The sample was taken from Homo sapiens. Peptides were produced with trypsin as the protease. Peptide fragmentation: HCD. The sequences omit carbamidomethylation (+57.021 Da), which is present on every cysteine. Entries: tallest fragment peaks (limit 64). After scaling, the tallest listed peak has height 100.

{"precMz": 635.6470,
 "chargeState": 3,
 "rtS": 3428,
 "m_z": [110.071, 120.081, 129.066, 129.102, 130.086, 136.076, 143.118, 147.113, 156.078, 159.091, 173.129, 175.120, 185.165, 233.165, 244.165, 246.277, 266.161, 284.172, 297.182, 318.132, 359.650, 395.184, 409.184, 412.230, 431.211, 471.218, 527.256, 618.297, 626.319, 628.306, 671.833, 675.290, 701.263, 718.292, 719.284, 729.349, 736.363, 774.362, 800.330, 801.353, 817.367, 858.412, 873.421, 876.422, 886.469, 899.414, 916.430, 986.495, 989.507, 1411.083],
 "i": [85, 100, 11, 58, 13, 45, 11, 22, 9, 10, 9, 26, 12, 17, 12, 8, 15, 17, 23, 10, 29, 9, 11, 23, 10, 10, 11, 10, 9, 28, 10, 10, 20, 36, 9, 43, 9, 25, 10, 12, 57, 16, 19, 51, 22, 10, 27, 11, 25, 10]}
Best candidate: [Carbamyl]-HHLGDDVVLFTTDGAHK (0.85)
PTMs: carbamylation on the N-terminus
Bonds covered: 12 of 16
Source protein: Beta-galactosidase (GLB1, P16278)
Observed mass: 1903.919 Da
Fragment ions:
H immonium	110.071
F immonium	120.081
int GA	129.066
y1-H2O	129.102
y1-NH3	130.086
y1	147.113
y2-H2O	266.161
y2	284.172
b2	318.132
b6++	359.650
b7++	409.184
y4	412.230
b3	431.211
y5	527.256
y6	628.306
b6	718.292
y7	729.349
b7	817.367
y8-H2O	858.412
y8	876.422
b8	916.430
y9	989.507